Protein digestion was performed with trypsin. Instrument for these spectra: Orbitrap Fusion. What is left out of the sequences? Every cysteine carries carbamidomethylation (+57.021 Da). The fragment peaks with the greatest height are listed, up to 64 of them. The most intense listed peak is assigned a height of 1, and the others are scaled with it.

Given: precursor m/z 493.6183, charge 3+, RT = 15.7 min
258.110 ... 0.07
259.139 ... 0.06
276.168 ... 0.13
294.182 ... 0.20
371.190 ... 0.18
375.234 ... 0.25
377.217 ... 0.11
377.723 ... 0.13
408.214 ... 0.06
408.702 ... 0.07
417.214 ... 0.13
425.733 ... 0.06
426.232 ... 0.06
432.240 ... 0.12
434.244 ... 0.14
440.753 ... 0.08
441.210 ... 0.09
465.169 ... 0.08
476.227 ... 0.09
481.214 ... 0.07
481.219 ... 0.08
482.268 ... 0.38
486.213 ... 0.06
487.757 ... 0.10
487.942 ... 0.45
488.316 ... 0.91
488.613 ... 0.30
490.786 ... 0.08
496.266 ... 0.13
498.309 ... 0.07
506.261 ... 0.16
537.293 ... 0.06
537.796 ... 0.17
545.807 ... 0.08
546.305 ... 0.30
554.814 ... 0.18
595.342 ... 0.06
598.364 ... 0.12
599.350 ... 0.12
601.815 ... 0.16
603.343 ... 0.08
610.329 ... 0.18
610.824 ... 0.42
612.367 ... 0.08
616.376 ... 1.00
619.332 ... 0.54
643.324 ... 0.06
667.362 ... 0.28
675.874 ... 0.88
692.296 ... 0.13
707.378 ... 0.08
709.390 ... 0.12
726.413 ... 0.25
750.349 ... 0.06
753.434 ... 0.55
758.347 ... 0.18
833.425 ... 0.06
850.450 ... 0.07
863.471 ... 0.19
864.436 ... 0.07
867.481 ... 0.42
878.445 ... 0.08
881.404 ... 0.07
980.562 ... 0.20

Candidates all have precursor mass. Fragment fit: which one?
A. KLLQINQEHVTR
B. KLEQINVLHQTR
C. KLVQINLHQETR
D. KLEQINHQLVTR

D; KLEQINHQLVTR. How many b and y ions match? 4 for A, 12 for B, 3 for C and 18 for D.

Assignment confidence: 99%
Assignments: 259.14 y2-NH3, 276.17 y2, 371.19 int. LEQ, 375.23 y3, 377.22 y6^2, 425.73 y7-NH3^2, 426.23 y7-NH3^2 isotope, 432.24 b7^2, 434.24 y7^2, 482.27 b4-NH3, 487.76 b8-NH3^2, 487.94 precursor-NH3^3, 488.32 y4, 490.79 y8^2, 496.27 b8^2, 545.81 y9-H2O^2, 546.31 y9-NH3^2, 554.81 y9^2, 595.34 b5-NH3, 598.36 y5-H2O, 599.35 y5-NH3, 610.33 y10-H2O^2, 610.82 y10-NH3^2, 612.37 b5, 616.38 y5, 619.33 y10^2, 667.36 y11-NH3^2, 675.87 y11^2, 709.39 b6-NH3, 726.41 b6, 753.43 y6, 850.45 y7-NH3, 863.47 b7, 867.48 y7, 980.56 y8